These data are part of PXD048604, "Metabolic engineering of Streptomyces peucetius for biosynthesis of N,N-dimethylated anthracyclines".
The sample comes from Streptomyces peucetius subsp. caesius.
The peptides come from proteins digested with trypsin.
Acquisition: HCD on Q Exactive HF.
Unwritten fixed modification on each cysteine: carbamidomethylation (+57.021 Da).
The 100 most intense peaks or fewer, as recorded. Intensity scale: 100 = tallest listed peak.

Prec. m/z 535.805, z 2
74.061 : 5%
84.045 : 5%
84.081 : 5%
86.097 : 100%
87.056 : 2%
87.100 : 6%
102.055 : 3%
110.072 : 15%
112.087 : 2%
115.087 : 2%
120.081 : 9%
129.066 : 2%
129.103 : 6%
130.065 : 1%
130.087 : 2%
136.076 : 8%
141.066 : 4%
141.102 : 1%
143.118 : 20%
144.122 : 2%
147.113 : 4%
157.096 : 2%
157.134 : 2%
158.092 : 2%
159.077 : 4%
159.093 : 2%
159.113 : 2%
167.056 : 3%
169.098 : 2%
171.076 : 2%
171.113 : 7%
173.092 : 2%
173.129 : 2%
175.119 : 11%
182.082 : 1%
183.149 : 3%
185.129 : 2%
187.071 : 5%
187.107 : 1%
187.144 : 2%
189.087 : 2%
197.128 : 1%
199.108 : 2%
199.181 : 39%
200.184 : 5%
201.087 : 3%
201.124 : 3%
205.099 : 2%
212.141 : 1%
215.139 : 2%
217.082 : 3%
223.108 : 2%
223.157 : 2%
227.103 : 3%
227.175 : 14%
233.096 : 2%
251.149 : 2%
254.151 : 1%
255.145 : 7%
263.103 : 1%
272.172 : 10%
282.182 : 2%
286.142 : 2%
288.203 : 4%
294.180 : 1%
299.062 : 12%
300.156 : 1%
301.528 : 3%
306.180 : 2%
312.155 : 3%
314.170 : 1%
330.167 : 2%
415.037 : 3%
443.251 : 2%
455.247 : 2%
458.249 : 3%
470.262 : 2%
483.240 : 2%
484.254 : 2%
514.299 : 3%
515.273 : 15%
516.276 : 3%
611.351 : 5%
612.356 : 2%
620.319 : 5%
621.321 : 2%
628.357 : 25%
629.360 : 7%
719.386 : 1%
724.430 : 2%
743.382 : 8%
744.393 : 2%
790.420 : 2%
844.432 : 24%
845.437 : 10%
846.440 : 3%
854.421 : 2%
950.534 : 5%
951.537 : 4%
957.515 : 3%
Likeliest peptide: LLTDLGWPR (0.99)
PTMs: none
Formula: C50H79N13O13
Monoisotopic mass: 1069.5920 Da
Measured neutral mass: 1069.595 Da
Stretches of unproven order: none
Peak identities: y1 (175.12), y2 (272.17), y3 (458.25), y4 (515.27), y5 (628.36), y6 (743.38), y7 (844.43), y8 (957.52), b2 (227.18), b4 (443.25), y1-NH3 (158.09), y2-NH3 (255.15), a2 (199.18), int(LG-CO) (143.12), int(LG) (171.11), int(LT-CO) (187.14), int(TD-CO) (189.09), int(LT-H2O) (197.13), int(LT) (215.14), int(TD) (217.08), int(DLG) (286.14), int(LTD-H2O) (312.16), int(LTD) (330.17), imm(T) (74.06), imm(L/I) (86.10), imm(R-NH3) (112.09), imm(W) (159.09), imm(L/I) M+1 (87.10), int(LG-CO) M+1 (144.12), a2 M+1 (200.18), y4 M+1 (516.28), y5 M+1 (629.36), y7 M+1 (845.44), y7 M+2 (846.44)